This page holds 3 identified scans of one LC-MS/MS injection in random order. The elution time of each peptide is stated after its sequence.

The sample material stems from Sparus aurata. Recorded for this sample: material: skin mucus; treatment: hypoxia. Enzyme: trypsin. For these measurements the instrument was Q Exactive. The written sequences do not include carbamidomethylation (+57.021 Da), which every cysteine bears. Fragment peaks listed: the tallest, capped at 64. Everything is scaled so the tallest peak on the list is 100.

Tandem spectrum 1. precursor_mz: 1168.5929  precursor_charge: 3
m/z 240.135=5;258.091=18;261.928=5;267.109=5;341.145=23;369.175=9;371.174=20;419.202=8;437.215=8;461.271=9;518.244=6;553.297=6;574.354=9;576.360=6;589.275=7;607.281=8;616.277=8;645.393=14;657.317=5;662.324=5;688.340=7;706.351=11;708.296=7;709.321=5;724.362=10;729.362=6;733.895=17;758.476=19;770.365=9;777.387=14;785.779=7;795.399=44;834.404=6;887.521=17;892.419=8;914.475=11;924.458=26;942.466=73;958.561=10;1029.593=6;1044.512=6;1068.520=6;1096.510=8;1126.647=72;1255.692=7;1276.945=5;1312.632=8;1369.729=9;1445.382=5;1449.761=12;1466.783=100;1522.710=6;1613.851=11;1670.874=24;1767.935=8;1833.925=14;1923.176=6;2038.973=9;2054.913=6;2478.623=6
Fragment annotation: 240.135 -> int PAA; 258.091 -> int PC; 267.109 -> b2; 341.145 -> int PNE; 369.175 -> int EPAA; 371.174 -> int PCI; 419.202 -> b4-18; 437.215 -> b4; 461.271 -> y4; 518.244 -> int FPCI; 553.297 -> int PAAEIA; 574.354 -> y5; 607.281 -> b6-18; 616.277 -> int PCISTG; 645.393 -> y6; 706.351 -> b7-18; 724.362 -> b7; 733.895 -> y14^2; 758.476 -> y7; 770.365 -> b15-18^2; 777.387 -> b8-18; 795.399 -> b8; 887.521 -> y8; 914.475 -> a9; 924.458 -> b9-18; 942.466 -> b9; 958.561 -> y9; 1029.593 -> y10; 1126.647 -> y11; 1255.692 -> y12; 1312.632 -> b12; 1369.729 -> y13; 1449.761 -> y14-17; 1466.783 -> y14; 1613.851 -> y15; 1670.874 -> y16; 1833.925 -> y17
Ranked matches:
1) EHGLSTVAFPCISTGIYGFPNEPAAEIALNTVK | 99%
Elution time: 142.3 minutes

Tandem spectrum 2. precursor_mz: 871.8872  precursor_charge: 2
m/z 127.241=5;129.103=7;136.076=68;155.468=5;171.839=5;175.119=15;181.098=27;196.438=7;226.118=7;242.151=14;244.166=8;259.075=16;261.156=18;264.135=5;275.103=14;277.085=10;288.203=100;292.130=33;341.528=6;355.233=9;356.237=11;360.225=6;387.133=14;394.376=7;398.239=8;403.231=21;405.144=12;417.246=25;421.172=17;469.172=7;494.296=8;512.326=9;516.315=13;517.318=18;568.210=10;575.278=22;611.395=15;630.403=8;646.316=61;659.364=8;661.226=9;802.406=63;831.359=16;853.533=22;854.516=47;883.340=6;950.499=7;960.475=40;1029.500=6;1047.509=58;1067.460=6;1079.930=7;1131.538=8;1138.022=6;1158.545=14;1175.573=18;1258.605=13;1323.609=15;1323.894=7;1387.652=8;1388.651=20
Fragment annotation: 136.076 -> Imm-Y; 175.119 -> y1; 259.075 -> int EM(ox)-18; 264.135 -> a2; 275.103 -> b2-17; 277.085 -> int EM(ox); 288.203 -> y2; 292.130 -> b2; 387.133 -> int QEM(ox)-18; 403.231 -> y3; 405.144 -> int QEM(ox); 421.172 -> b3; 568.210 -> b4; 575.278 -> y5; 646.316 -> y6; 802.406 -> y8; 960.475 -> y10; 1029.500 -> y11-18; 1047.509 -> y11; 1158.545 -> y12-17; 1175.573 -> y12; 1258.605 -> y13-64; 1387.652 -> y14-64
Ranked matches:
1) YQEM(ox)QSSAGVAGDDLR | 99%
Elution time: 36.1 minutes

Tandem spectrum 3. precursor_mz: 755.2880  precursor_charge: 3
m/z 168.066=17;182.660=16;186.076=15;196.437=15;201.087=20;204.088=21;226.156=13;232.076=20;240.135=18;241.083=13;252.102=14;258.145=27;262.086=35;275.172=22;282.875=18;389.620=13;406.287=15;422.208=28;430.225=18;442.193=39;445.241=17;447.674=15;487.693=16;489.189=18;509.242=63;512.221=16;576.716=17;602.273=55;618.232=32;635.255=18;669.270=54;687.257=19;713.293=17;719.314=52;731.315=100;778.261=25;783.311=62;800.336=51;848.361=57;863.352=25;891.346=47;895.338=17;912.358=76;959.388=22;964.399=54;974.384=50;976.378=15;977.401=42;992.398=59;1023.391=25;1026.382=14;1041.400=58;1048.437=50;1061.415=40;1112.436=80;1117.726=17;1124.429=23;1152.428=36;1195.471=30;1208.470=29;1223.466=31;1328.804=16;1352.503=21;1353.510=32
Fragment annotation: 201.087 -> int AE; 232.076 -> int CA; 258.145 -> y2-17; 262.086 -> int CT; 275.172 -> y2; 422.208 -> y3; 430.225 -> b3; 445.241 -> y4-64; 447.674 -> y7-18^2; 487.693 -> b8-18^2; 489.189 -> int CRGD; 509.242 -> y4; 576.716 -> b9^2; 602.273 -> b5; 669.270 -> y5; 687.257 -> y11^2; 719.314 -> y6-64; 731.315 -> b6; 783.311 -> y6; 848.361 -> y7-64; 863.352 -> a7; 891.346 -> b7; 895.338 -> y7-17; 912.358 -> y7; 964.399 -> a8; 974.384 -> b8-18; 977.401 -> y8-64; 992.398 -> b8; 1023.391 -> y8-18; 1041.400 -> y8; 1048.437 -> y9-64; 1112.436 -> y9; 1124.429 -> a9; 1152.428 -> b9; 1195.471 -> a10; 1208.470 -> y10-64; 1223.466 -> b10; 1352.503 -> b11; 1353.510 -> b11 iso1
Ranked matches:
1) LCRGDECTCAEENCSM(ox)QK | 99%
Elution time: 19.2 minutes